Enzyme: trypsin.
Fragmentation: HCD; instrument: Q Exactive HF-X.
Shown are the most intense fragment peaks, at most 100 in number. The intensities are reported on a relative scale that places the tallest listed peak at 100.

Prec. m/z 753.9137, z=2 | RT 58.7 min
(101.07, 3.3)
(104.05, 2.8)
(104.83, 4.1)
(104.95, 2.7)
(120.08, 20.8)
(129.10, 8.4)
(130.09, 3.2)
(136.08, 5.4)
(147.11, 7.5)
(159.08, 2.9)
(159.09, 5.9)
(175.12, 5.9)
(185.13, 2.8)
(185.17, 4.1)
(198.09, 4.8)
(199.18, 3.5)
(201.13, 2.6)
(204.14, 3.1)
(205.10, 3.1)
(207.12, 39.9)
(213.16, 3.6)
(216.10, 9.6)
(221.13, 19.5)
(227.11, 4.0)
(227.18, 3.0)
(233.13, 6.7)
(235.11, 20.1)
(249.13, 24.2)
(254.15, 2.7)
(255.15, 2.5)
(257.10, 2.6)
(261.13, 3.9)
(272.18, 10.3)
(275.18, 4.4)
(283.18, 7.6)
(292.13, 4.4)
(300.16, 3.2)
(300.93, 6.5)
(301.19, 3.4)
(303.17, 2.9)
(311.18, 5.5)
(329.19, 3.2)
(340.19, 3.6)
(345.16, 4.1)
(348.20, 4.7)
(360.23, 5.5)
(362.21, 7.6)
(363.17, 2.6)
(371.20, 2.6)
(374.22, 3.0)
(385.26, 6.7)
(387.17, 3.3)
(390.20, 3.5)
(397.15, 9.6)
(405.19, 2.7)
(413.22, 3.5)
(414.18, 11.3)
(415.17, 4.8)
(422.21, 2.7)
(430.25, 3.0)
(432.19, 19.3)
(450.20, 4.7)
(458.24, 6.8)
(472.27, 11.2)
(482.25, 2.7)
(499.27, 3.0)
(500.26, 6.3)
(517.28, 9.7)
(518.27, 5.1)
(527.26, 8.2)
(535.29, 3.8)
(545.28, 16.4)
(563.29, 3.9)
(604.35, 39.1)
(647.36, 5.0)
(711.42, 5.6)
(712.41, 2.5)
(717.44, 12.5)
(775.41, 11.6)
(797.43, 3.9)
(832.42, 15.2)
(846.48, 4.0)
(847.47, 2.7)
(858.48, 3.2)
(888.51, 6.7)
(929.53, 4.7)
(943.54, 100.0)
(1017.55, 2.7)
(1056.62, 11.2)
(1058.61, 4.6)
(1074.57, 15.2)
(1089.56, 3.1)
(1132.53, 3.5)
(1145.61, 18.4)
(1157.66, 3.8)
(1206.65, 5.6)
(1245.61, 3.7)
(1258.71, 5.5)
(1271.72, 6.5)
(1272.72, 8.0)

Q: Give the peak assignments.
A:
175.12,y(1) +R
272.18,y(2) +P
385.26,y(3) +L
647.36,y(5) +FD
775.41,y(6) +Q
888.51,y(7) +L
1017.55,y(8) +E
1074.57,y(9) +G
1145.61,y(10) +A
1258.71,y(11) +I
249.13,b(2) +TF
362.21,b(3) +I
255.15,y(2)-NH3
221.13,a(2)
101.07,imm Q
120.08,imm F

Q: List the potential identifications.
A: TFIAGELQFDLPR, secure

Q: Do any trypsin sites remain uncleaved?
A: None.

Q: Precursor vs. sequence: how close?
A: The calculated m/z equals 753.9012; accordingly, the error equals +16.6 ppm.

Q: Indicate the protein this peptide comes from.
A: Glucose-6-phosphate 1-dehydrogenase (zwf, A0AB35FZT4, Leuconostoc gelidum), residues 315 to 327; it is shared, with other genes numbering 1.